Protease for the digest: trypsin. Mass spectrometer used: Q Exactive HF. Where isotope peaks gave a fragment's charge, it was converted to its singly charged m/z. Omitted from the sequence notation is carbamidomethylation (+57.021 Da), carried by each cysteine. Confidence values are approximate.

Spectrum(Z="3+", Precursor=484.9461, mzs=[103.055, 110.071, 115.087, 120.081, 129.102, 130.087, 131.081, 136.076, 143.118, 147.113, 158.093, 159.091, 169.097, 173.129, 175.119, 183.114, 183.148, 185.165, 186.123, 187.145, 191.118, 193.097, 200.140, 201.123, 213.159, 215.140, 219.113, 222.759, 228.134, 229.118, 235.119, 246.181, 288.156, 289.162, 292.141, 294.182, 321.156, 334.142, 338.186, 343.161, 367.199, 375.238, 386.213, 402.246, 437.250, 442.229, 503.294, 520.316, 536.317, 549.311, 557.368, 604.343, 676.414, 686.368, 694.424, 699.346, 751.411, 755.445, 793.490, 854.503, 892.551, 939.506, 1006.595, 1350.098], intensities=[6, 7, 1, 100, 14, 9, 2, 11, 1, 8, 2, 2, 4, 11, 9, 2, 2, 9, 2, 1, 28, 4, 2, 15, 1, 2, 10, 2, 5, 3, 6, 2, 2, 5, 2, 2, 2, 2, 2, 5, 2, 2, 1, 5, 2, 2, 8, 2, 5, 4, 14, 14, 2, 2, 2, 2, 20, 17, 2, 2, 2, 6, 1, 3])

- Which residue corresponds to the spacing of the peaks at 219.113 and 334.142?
  The separation is 115.029, consistent with aspartate (D) at residue mass 115.027.

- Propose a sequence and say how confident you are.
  {"FADLNVVHPTIVK": 0.99}

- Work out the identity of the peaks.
  110.071 [imm(H)], 120.081 [imm(F)], 129.102 [y1-H2O], 130.087 [y1-NH3], 147.113 [y1], 185.165 [internal IV-CO], 187.145 [internal TI-CO], 191.118 [a2], 200.140 [internal LN-CO], 201.123 [internal DL-CO], 213.159 [internal IV], 215.140 [internal TI], 219.113 [b2], 228.134 [internal LN], 229.118 [internal DL], 235.119 [internal HP], 246.181 [y2], 334.142 [b3], 343.161 [internal DLN], 442.229 [internal DLNV], 557.368 [y5], 676.414 [y6-H2O], 694.424 [y6], 793.490 [y7], 892.551 [y8], 1006.595 [y9]

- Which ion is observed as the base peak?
  It is imm(F) at m/z 120.081: the immonium ion of phenylalanine.

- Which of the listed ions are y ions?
  y1, y2, y5, y6, y7, y8 and y9.

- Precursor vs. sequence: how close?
  Since the calculated m/z is 484.9452, the error works out to +1.9 ppm.